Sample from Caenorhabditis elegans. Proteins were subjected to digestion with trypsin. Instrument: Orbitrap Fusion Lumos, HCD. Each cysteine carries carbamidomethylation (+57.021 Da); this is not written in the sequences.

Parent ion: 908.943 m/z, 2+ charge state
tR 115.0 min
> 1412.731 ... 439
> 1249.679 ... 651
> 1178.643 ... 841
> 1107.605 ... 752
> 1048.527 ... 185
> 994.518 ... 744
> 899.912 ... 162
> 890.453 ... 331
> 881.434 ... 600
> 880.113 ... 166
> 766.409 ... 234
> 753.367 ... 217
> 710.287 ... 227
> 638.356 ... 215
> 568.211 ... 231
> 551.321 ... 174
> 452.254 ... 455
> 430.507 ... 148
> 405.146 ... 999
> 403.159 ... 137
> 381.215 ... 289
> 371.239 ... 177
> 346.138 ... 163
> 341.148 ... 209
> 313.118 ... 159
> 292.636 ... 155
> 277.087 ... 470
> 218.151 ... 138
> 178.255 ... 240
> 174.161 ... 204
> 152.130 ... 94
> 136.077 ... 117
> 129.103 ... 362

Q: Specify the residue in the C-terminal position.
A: That is lysine (K).

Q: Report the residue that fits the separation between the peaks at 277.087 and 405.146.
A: The observed gap, 128.059, agrees with the residue mass of glutamine (Q), 128.059.

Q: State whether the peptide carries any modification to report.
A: Yes, the following: oxidation on M1.

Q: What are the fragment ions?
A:
218.151	y2
381.215	y3
452.254	y4
551.321	y5
638.356	y6
766.409	y7
881.434	y8
994.518	y9
1107.605	y10
1178.643	y11
1249.679	y12
1412.731	y13
277.087	b2
405.146	b3
568.211	b4
710.287	b6
129.103	y1-H2O
341.148	b3-CH4SO
136.077	imm(Y)

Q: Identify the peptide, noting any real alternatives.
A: M(ox)EQYAALIDQSVAYAK
Probability correct: 0.99

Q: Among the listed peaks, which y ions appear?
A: y2, y3, y4, y5, y6, y7, y8, y9, y10, y11, y12 and y13.

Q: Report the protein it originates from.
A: Transaldolase (tald-1, Q966C7), residues 44 to 59.